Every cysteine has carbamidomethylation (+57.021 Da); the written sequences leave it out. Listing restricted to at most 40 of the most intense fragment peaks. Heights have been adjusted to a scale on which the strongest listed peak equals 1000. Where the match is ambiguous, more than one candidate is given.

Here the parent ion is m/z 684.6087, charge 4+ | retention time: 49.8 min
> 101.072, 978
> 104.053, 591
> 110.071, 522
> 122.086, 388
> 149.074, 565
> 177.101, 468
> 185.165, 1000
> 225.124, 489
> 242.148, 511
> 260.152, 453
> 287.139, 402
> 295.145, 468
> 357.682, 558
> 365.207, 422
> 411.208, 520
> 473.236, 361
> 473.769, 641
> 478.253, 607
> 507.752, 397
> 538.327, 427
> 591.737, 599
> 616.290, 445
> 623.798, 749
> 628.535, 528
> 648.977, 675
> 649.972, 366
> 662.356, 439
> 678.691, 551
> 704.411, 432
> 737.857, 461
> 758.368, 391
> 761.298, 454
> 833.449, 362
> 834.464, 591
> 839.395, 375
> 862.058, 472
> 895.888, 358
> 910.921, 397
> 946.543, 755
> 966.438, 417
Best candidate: (carb)-VIGMHYFSPVDKMQLLEIITTEK
Confidence: speculative, 25%
Next best: VIGMHYFSPVDK(carb)MQLLEIITTEK [speculative, 15%]; something else [tentative, 60%]
The doubt is over which residue is modified.
Neutral mass: 2734.406 Da
Peaks accounted for for the leading candidate: 478.25 -> y4, 704.41 -> y6, 833.45 -> y7, 946.54 -> y8, 473.77 -> y8²⁺, 473.24 -> b12³⁺, 101.07 -> immonium Q, 104.05 -> immonium M, 110.07 -> immonium H

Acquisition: Sampled organism(s): Homo sapiens. Sample conditions: strain: HepaRG; material: differentiated HepaRG cells; genotype: vector control. Protein digestion was performed with trypsin. The peptides were measured on 6550 iFunnel Q-TOF LC/MS.